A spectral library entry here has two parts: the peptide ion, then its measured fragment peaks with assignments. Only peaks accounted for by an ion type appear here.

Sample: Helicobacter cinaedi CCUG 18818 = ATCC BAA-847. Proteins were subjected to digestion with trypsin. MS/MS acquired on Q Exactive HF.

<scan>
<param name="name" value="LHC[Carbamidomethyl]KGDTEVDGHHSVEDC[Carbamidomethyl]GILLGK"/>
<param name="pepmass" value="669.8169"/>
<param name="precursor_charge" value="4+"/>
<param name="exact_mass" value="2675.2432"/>
<mz_values>110.07 129.10 130.09 133.04 147.11 186.12 204.13 223.15 251.15 284.20 317.22 411.18 430.30 471.21 525.23 600.41 655.34 664.34 760.44 809.38 818.88 819.39 868.43 875.46 941.43 958.92 1004.51 1058.43 1067.44 1103.58 1190.61</mz_values>
<intensity_values>1.00 0.65 0.21 0.12 0.38 0.17 0.77 0.23 0.90 0.11 0.56 0.19 0.38 0.18 0.13 0.22 0.14 0.16 0.19 0.17 0.13 0.22 0.15 0.14 0.13 0.13 0.17 0.12 0.37 0.18 0.27</intensity_values>
<assignment>"immonium H" "y1-H2O" "y1-NH3" "immonium C(cam)" "y1" "y2-H2O" "y2" "a2" "b2" "internal GIL" "y3" "b3" "y4" "b8++" "b14+++" "y6" "y12-H2O++" "y12++" "y7" "y22+++" "y15++" "y15++ 13C" "y16++" "y8" "b8" "b17++" "y9" "b19-H2O++" "b19++" "y10" "y11"</assignment>
</scan>
How sure: 0.99

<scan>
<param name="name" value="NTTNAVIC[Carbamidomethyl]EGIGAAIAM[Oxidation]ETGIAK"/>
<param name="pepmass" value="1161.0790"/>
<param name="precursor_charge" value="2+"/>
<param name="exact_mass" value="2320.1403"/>
<mz_values>129.10 147.11 186.09 188.10 216.10 218.15 285.16 287.13 299.14 386.20 388.19 388.25 413.17 431.19 484.21 485.20 489.30 502.22 573.30 583.28 584.27 601.29 618.35 697.36 701.39 714.38 765.38 772.42 836.42 885.51 949.50 956.54 1020.54 1084.60 1091.57 1148.60 1254.71 1261.69 1318.70 1447.74 1543.78 1607.77 1656.86 1720.86</mz_values>
<intensity_values>0.11 0.11 0.11 0.11 0.53 0.22 0.19 0.32 0.16 0.19 0.13 0.22 0.15 0.12 0.21 0.40 0.25 1.00 0.11 0.32 0.46 0.44 0.17 0.24 0.15 0.13 0.22 0.33 0.46 0.14 0.23 0.17 0.23 0.53 0.15 0.67 0.25 0.09 0.30 0.15 0.32 0.35 0.22 0.24</intensity_values>
<assignment>"y1-H2O" "y1" "internal NA" "a2" "b2" "y2" "internal NAV" "internal TNA" "b3-H2O" "internal TNAV" "internal TTNA" "y4" "b4-H2O" "b4" "b5-H2O" "b5-NH3" "y5" "b5" "a6" "b6-H2O" "b6-NH3" "b6" "y6" "b7-NH3" "y7-CH4SO" "b7" "y7" "y8-CH4SO" "y8" "y9-CH4SO" "y9" "y10-CH4SO" "y10" "y12-CH4SO" "y11" "y12" "y14-CH4SO" "y13" "y14" "y15" "y16-CH4SO" "y16" "y17-CH4SO" "y17"</assignment>
</scan>
How sure: 0.99